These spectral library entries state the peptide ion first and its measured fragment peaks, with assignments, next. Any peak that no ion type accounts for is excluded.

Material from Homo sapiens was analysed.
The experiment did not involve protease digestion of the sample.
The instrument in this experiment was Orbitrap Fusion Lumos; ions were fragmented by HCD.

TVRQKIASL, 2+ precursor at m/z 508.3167
(131.082, 87) = internal AS-28
(132.102, 304) = y1
(159.076, 362) = internal AS
(173.128, 704) = a2
(185.128, 119) = internal IA
(201.123, 294) = b2
(219.134, 995) = y2
(272.160, 183) = y3-18
(290.171, 229) = y3
(307.193, 81) = b5^2+
(354.729, 651) = b6-18^2+
(357.225, 189) = b3
(363.735, 455) = b6^2+
(390.249, 67) = b7-18^2+
(399.253, 860) = b7^2+
(433.763, 408) = b8-18^2+
(442.768, 562) = b8^2+
(485.282, 71) = b4
(499.311, 761) = precursor-18^2+
(613.378, 750) = b5
(698.468, 265) = a6
(708.452, 175) = b6-18
(726.463, 981) = b6
(769.505, 180) = a7
(797.499, 999) = b7
(815.509, 192) = y7
(866.515, 64) = b8-18
(884.532, 80) = b8
Confidence: very high, 99%

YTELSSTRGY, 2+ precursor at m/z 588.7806
(136.076, 699) = immonium Y
(182.080, 50) = y1
(203.102, 48) = internal TE-28
(231.097, 100) = internal TE
(237.123, 472) = a2
(247.108, 329) = b2-18
(265.118, 223) = b2
(344.181, 45) = internal TEL
(376.150, 290) = b3-18
(394.161, 106) = b3
(395.203, 41) = y3
(496.250, 100) = y4
(583.283, 285) = y5
(670.315, 984) = y6
(783.400, 758) = y7
(894.433, 107) = y8-18
(912.442, 999) = y8
(995.481, 43) = b9
(1013.490, 365) = y9
Confidence: very high, 99%

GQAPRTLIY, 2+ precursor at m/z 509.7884
(136.076, 363) = immonium Y
(169.061, 371) = b2-17
(182.081, 745) = y1
(186.087, 709) = b2
(257.124, 178) = b3
(295.165, 135) = y2
(354.196, 49) = b7-17^2+
(362.710, 52) = b7^2+
(581.378, 73) = internal PRTLI
(611.326, 89) = b6
(696.416, 218) = a7
(707.384, 110) = b7-17
(724.411, 939) = b7
(762.451, 999) = y6
(809.499, 557) = a8
(820.464, 89) = b8-17
(833.493, 920) = y7
(837.495, 914) = b8
Confidence: very high, 99%